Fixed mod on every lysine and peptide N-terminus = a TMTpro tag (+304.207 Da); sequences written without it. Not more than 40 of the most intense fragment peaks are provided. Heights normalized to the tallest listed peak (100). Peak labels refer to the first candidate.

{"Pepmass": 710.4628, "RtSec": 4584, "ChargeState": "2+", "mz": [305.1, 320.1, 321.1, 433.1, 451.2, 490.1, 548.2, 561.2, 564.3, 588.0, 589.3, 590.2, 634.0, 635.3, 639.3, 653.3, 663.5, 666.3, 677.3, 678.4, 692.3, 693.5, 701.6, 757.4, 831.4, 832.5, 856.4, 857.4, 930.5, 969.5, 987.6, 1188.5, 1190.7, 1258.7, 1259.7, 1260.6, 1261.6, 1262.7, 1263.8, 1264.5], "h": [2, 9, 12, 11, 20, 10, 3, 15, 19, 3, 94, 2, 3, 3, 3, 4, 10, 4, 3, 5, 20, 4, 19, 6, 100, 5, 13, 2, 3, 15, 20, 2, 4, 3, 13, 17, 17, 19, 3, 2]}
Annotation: 451.2: y1, 564.3: y2, 663.5: y3, 831.4: y5, 930.5: y6, 987.6: y7, 433.1: b1, 490.1: b2, 589.3: b3, 757.4: b5, 856.4: b6, 969.5: b7, 561.2: a3, 701.6: prec-H2O 2+, 590.2: b3 isotope, 832.5: y5 isotope, 857.4: b6 isotope
Rank 1: QGVPAVLK (0.99)
Modified residues: only the fixed ones
Elemental formula: C53[13C]14H116N12[15N]4O16
Theoretical neutral mass: 1418.9106 Da
Error: +0.3 ppm
Cleavages seen: 6 of 7
Species: Homo sapiens
Neutral mass: 1418.911 Da
Peptide ends: one end was not made by the enzyme
Order not shown by the fragments: P4-A5

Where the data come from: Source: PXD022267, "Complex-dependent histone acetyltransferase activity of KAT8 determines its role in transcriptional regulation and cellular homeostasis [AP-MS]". Species sampled: Homo sapiens. Experimental condition: strain: THP-1; material: cells, anti-FLAG immunoprecipitate; treatment: anti-FLAG pull-down; mixed bait: parental, FLAG-KANSL2, FLAG-KANSL3, FLAG-KAT8. The peptides result from digestion with trypsin. Fragmentation: CID; instrument: Orbitrap Fusion Lumos. The fragment scans are low resolution (about ±0.5 m/z).